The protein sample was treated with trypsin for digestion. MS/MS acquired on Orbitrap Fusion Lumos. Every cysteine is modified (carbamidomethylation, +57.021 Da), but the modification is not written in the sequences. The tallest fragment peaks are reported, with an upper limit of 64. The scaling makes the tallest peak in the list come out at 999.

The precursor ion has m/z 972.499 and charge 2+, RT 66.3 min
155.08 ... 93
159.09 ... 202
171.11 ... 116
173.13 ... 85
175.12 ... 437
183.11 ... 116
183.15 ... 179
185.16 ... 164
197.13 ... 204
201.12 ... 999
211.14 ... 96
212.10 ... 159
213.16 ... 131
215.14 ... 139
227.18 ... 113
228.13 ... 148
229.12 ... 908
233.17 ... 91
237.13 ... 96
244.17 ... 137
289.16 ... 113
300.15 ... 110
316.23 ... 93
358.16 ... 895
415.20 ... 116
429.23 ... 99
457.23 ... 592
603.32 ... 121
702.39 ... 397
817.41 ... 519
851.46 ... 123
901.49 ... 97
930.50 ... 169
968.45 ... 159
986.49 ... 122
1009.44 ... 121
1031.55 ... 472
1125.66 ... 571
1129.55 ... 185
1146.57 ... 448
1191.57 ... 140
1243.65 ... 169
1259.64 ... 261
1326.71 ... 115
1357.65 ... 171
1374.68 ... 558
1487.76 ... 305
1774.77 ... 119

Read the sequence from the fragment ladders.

With m/z 972.499 and charge 2+, the precursor has a neutral mass of 1942.983 Da.

y-ion series, C-terminus onward, starting at 19.018 (water plus a proton):
y1 175.12: +156.10 = R
y2 289.16: +114.04 = N
y? 603.32: +314.16 = possibly K + W (order not shown)
y? 702.39: +99.07 = V
y? 817.41: +115.02 = D
y? 930.50: +113.09 = L/I
y? 1031.55: +101.05 = T
y? 1146.57: +115.02 = D
y? 1259.64: +113.07 = L/I
y? 1374.68: +115.04 = D
y? 1487.76: +113.08 = L/I
Step from the last y ion to MH+: 456.23 = a gap that this step does not resolve

Start at 1.007 (a proton) and follow the b series from the N-terminus:
b2 229.12: +228.11 = possibly D + L/I, or E + V, or M + P (order not shown)
b3 358.16: +129.04 = E
b4 457.23: +99.07 = V

These singly charged ions give only part of the sequence: <228.11>EVLDLDTLDV<314.16>NR. Leu and Ile weigh the same, so both are written L.

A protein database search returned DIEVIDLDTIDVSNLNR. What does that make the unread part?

228.11: DI, 228.111 by calculation
314.16: SNL, 314.159 by calculation
The whole peptide comes to 1942.985 Da, against 1942.983 measured.

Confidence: 99%
Labelled peaks:
a2	201.12
b2	229.12
b3	358.16
b4	457.23
y12	1374.68
y7	817.41
y9	1031.55
y10	1146.57
y1	175.12
y6	702.39
y13	1487.76
y11	1259.64
int. TI-H2O	197.13
y10-NH3	1129.55
y12-NH3	1357.65
y8	930.50
int. VI-CO	185.16
int. NL	228.13
int. TI	215.14
int. VI	213.16
y5	603.32
y2	289.16
a4	429.23